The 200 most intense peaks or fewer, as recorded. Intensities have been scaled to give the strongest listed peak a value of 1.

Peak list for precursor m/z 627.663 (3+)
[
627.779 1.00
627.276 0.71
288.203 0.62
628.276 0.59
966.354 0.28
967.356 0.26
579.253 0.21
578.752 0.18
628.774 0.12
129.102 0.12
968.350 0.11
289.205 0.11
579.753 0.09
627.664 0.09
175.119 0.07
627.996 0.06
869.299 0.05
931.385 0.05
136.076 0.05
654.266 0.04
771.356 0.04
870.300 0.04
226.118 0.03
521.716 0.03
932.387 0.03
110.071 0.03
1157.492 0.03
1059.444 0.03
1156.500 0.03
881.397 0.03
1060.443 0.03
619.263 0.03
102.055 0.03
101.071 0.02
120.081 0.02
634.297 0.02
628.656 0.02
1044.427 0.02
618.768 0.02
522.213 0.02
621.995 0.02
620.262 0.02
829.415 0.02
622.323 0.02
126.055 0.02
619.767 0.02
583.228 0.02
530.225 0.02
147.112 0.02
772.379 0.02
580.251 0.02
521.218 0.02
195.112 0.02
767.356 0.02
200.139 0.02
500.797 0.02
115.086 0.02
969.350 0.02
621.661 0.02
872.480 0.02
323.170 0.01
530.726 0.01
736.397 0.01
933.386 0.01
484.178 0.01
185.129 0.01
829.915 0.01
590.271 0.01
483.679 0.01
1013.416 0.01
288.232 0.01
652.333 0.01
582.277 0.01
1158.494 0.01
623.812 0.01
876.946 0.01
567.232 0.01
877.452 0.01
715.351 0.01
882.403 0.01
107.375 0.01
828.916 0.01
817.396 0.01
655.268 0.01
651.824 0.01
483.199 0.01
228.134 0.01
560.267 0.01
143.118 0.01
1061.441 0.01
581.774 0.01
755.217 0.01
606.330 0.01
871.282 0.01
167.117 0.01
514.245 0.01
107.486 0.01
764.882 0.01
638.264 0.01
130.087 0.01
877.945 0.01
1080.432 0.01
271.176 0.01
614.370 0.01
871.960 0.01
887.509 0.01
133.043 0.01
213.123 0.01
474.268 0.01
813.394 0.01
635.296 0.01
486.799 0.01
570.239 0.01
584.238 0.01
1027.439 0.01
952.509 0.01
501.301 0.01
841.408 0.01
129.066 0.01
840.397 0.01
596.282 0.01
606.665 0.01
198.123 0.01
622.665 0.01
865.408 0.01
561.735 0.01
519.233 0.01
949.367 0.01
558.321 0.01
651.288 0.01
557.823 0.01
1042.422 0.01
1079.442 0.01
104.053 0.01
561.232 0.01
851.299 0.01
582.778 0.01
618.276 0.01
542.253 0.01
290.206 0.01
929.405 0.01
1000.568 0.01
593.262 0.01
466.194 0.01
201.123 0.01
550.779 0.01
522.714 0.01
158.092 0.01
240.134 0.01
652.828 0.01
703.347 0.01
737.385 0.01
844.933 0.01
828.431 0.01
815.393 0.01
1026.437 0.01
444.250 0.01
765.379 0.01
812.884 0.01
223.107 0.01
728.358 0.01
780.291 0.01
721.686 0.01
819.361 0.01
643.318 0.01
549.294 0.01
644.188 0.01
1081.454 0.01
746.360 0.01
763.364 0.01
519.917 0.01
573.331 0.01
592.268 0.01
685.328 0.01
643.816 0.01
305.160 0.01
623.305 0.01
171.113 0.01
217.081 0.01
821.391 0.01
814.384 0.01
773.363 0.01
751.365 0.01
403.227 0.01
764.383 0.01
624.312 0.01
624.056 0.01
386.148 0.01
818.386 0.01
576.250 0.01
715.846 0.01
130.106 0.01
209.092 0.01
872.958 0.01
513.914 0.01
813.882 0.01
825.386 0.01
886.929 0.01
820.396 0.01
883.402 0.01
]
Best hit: KKMEKELINLATM(+15.99)C(+57.02)R, 90%
Elemental formula: C78H141N23O24S3
Explained intensity: 10%
Bond coverage: 8 of 14
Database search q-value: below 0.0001
Precursor neutral mass: 1879.967 Da
Residues whose order the peaks leave open: M3-L7, T12-C14
Peak assignments:
  102.06 immonium E
  104.05 immonium M
  129.10 b2²⁺
  133.04 immonium C(cam)
  158.09 y1-NH3
  175.12 y1
  444.25 b7²⁺
  500.80 b8²⁺
  501.30 b8²⁺+i
  519.23 y4-CH4SO
  557.82 b9²⁺
  558.32 b9²⁺+i
  583.23 y4
  590.27 y5-CH4SO
  606.33 precursor-CH4SO³⁺
  606.67 precursor-CH4SO³⁺+i
  614.37 b10²⁺
  621.66 precursor-H2O³⁺
  622.00 precursor-NH3³⁺
  627.66 precursor³⁺
  628.00 precursor³⁺+i
  654.27 y5
  655.27 y5+i
  767.36 y6
  812.88 y13²⁺
  817.40 y7-CH4SO
  844.93 b14-H2O²⁺
  876.95 y14²⁺
  877.45 y14²⁺+i
  881.40 y7
  882.40 y7+i
  883.40 y7+2i
  887.51 b7

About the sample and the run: Experimental condition: material: tempeh; extract: SDS lysate, S-Trap tryptic peptides. The sample was digested using trypsin. Acquisition details: instrument Orbitrap Exploris 480, fragmentation HCD.